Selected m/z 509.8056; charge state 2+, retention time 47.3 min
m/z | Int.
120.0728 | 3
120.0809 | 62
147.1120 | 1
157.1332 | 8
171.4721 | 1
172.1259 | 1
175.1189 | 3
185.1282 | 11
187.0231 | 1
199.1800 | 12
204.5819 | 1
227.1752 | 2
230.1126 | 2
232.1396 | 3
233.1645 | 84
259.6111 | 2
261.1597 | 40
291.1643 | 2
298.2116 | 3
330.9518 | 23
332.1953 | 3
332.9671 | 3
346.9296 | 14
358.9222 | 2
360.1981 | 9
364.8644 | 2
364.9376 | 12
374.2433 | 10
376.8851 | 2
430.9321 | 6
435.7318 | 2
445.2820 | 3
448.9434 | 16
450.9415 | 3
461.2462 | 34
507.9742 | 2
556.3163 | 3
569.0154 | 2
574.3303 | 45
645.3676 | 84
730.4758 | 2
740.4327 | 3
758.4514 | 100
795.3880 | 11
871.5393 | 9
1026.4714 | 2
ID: FLLALTQGR
P(correct): 99%
PTMs: none | Chemical formula: C47H79N13O12 | Theoretical neutral mass: 1017.5971 Da | Precursor mass error: -0.5 ppm | Intensity explained: 81% | From protein: N-acetyl-D-glucosamine kinase (NAGK, Q9UJ70) | Precursor neutral mass: 1017.597 Da | Residues the ladder does not order: none
Fragment assignments: {"175.12": "y1", "232.14": "y2", "360.20": "y3", "461.25": "y4", "574.33": "y5", "645.37": "y6", "758.45": "y7", "871.54": "y8", "261.16": "b2", "374.24": "b3", "445.28": "b4", "556.32": "y5-H2O", "233.16": "a2", "157.13": "internal LA-CO", "185.13": "internal LA", "199.18": "internal LL-CO", "227.18": "internal LL", "230.11": "internal TQ", "298.21": "internal LLA", "120.08": "Imm-F"}

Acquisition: The sample comes from Homo sapiens. Fragmentation: HCD.